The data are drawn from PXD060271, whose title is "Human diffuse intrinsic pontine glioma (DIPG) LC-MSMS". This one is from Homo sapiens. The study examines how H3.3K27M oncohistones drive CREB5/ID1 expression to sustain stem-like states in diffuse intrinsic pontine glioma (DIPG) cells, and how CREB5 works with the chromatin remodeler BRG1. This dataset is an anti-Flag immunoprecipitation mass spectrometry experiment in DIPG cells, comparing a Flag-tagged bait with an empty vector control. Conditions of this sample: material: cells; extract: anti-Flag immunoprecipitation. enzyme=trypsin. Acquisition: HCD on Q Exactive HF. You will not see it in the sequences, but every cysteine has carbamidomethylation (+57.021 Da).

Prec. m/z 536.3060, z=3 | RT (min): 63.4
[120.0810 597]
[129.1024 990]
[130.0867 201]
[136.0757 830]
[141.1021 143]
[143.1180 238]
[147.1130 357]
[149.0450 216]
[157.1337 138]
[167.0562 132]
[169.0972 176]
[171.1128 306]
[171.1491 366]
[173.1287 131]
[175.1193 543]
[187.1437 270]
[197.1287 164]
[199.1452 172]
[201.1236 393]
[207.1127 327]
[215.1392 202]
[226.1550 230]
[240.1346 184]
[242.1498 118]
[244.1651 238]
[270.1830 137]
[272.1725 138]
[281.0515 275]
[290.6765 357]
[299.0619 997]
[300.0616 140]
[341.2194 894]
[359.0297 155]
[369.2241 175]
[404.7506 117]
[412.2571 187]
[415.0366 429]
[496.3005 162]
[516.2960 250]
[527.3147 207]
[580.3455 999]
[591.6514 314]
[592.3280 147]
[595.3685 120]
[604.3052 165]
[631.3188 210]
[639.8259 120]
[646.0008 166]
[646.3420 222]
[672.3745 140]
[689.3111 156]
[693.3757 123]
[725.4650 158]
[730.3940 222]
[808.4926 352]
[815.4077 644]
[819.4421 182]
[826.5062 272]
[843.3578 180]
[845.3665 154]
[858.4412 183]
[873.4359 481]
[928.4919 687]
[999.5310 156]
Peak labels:
147.1130: y1 +K
244.1651: y2 +P
341.2194: y3 +P
171.1128: y3++
412.2571: y4 +A
242.1498: y5++ +A
580.3455: y6 +P
290.6765: y6++
815.4077: b8
928.4919: b9 +L
129.1024: y1-H2O
130.0867: y1-NH3
226.1550: y2-H2O
240.1346: internal-PAA
270.1830: internal-GLV
Ranked matches:
1. [+43.0058]-KPMSLASGLVPAAPPK [0.35]
2. something else [0.65]
Observed mass: 1605.896 Da